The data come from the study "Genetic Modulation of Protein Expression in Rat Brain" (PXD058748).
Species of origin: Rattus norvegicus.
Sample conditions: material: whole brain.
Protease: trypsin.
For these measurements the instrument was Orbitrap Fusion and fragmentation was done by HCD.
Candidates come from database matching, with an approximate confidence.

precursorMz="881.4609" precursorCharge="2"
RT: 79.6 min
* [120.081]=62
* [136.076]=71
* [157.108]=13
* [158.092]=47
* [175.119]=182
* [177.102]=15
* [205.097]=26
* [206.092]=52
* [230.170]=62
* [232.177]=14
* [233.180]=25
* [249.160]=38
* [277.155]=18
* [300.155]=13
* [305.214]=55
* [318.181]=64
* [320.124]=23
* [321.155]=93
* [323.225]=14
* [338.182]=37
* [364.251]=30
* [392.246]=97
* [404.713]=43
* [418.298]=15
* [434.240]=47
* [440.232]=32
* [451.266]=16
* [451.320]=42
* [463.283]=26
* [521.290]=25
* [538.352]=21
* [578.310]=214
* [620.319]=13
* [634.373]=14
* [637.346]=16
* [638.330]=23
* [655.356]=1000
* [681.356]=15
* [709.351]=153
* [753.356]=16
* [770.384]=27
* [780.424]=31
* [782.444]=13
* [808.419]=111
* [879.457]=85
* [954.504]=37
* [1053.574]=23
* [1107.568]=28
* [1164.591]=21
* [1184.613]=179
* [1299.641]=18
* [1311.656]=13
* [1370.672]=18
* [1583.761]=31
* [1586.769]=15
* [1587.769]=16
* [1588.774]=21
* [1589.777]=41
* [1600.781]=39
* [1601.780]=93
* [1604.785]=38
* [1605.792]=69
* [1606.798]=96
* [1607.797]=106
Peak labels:
175.119  y(1) +R
338.182  y(2) +Y
451.266  y(3) +L
655.356  y(5) +GF
770.384  y(6) +D
954.504  y(8) +AL
1053.574  y(9) +V
1184.613  y(10) +M
1299.641  y(11) +D
1370.672  y(12) +A
392.246  b(1) +[TMTpro]-S
463.283  b(2) +A
578.310  b(3) +D
709.351  b(4) +M
808.419  b(5) +V
879.457  b(6) +A
1107.568  b(8) +LD
1164.591  b(9) +G
1311.656  b(10) +F
157.108  y(1)-H2O
158.092  y(1)-NH3
321.155  y(2)-NH3
434.240  y(3)-NH3
638.330  y(5)-NH3
753.356  y(6)-NH3
364.251  a(1)
681.356  a(4)
780.424  a(5)
177.102  int GF-CO
205.097  int GF
249.160  int LY-CO
277.155  int LY
300.155  int ALD
318.181  int GFL
320.124  int DGF
120.081  Imm-F
136.076  Imm-Y
305.214  intact tag
Sequences that fit:
1. [TMTpro]-SADMVALDGFLYR 0.99
Modifications: a TMTpro tag on the N-terminus
Mass error: -1.1 ppm
Share of listed intensity explained: 76%
Backbone bonds with an ion: 12 of 12
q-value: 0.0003
Residues whose order the peaks leave open: none